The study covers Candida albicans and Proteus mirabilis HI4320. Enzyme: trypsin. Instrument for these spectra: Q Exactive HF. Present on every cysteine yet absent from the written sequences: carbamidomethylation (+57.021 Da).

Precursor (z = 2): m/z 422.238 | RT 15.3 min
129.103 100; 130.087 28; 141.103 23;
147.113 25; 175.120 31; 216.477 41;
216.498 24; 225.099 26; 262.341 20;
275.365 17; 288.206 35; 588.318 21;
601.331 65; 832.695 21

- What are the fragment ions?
  175.120 y1
288.206 y2
601.331 y5

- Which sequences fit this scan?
  - KNPSEIR: 0.98

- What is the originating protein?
  Threonylcarbamoyl-AMP synthase (tsaC, B4F1M0, Proteus mirabilis), residues 172 to 178.

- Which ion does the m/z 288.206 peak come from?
  The signal at m/z 288.206 is annotated y2: the last 2 residues (IR), charge 1+.

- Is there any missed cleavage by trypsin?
  The chain stayed uncut after K1, which makes 1.

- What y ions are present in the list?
  y1, y2 and y5.